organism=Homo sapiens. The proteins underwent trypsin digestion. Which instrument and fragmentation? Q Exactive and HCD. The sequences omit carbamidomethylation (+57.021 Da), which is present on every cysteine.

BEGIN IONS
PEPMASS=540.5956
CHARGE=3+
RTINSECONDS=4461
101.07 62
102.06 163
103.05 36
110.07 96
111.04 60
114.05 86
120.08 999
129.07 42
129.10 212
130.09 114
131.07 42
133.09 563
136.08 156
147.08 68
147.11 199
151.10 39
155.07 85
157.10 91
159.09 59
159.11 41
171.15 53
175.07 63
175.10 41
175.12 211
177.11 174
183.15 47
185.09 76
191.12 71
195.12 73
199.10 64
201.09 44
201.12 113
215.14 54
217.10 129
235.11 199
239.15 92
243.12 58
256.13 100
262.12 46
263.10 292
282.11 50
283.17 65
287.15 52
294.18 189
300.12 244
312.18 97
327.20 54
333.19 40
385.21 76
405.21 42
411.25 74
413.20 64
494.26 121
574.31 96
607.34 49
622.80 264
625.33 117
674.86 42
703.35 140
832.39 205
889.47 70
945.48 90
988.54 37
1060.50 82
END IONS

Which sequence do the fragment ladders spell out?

Given a precursor m/z of 540.5956 and a charge of 3+, the neutral mass equals 1618.765 Da.

y series, read from the C-terminus, beginning at water plus a proton (19.018):
y1 175.12: +156.10 = R
y2 312.18: +137.06 = H
y3 411.25: +99.07 = V
y4 574.31: +163.06 = Y
y5 703.35: +129.04 = E
y6 832.39: +129.04 = E
y7 945.48: +113.09 = L/I
y8 1060.50: +115.02 = D
Remainder from the last y ion to MH+: 559.27 = a gap, not read here

The steps fix <559.27>DLEEYVHR, where a mass stands for residues that they leave open. I and L are not distinguished.

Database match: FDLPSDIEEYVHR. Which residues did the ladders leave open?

559.27 Da is FDLPS, whose residues add up to 559.264.
The peptide's calculated mass is 1618.763 Da.

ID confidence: confident
Annotated peaks:
102.06  imm. E
110.07  imm. H
120.08  imm. F
136.08  imm. Y
175.12  y1+
235.11  a2+
263.10  b2+
282.11  int. PSD-H2O
300.12  int. PSD
312.18  y2+
411.25  y3+
413.20  int. DLPS
574.31  y4+
622.80  y10++
703.35  y5+
832.39  y6+
945.48  y7+
1060.50  y8+